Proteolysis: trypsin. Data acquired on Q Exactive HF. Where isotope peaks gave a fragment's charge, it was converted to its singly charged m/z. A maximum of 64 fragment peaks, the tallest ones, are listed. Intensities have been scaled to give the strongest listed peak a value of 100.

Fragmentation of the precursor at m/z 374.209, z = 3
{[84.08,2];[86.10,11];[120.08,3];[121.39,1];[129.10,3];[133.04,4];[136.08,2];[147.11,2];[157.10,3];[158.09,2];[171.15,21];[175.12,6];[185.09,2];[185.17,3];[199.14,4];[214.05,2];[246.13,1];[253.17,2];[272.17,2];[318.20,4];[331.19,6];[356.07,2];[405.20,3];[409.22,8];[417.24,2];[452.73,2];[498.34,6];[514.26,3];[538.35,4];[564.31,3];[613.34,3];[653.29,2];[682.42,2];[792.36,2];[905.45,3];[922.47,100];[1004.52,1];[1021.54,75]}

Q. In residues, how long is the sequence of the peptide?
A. It has 9 residues.

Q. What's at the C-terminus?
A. It is arginine (R).

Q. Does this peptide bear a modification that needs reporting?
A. No reportable modification.

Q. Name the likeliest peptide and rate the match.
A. VVIREDFSR
Confidence: high, 99%

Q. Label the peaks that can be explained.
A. 86.10 L/I immonium | 120.08 F immonium | 158.09 y1-NH3 | 171.15 a2 | 175.12 y1 | 199.14 b2 | 405.20 y6++ | 409.22 y3 | 452.73 y7-H2O++ | 514.26 IRED internal | 653.29 y5 | 792.36 y6-NH3 | 905.45 y7-NH3 | 922.47 y7 | 1004.52 y8-NH3 | 1021.54 y8